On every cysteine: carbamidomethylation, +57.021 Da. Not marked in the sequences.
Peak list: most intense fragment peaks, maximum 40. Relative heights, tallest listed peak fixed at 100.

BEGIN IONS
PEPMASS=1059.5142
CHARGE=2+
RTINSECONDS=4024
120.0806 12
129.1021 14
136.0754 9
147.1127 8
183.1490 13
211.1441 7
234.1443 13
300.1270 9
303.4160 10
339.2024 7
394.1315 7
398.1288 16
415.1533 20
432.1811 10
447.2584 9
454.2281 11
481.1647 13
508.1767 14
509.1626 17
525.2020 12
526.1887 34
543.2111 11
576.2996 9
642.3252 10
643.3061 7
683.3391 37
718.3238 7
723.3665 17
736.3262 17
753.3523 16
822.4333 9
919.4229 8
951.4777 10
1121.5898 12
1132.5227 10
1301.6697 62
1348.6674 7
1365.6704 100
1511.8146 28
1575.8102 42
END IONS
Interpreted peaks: {"y1 +K": 147.1127, "y2 +S": 234.1443, "y4 +NV": 447.2584, "y5 +E": 576.2996, "y6 +F": 723.3665, "y7 +V": 822.4333, "y8 +E": 951.4777, "y10 +GL": 1121.5898, "y12 +PM[Oxidation]": 1365.6704, "y12 2+": 683.3391, "y14 +PI": 1575.8102, "b5": 415.1533, "b6 +Q": 543.2111, "b8 +PI": 753.3523, "y1-H2O": 129.1021, "y12-CH4SO": 1301.6697, "y14-CH4SO": 1511.8146, "b5-NH3": 398.1288, "b6-H2O": 525.2020, "b6-NH3": 526.1887, "b8-NH3": 736.3262, "int PI-CO": 183.1490, "int PI": 211.1441, "int QPI": 339.2024, "F immonium": 120.0806}
Top hit: GADNGQPIPM[Oxidation]GLEVFENVSK (very strong, 99%)
Molecular formula: C91H144N24O32S | Theoretical neutral mass: 2117.0099 Da | Precursor error: +1.9 ppm | Backbone bonds with an ion: 11 of 19

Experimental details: Peptides were produced with trypsin as the protease. Ions fragmented via HCD.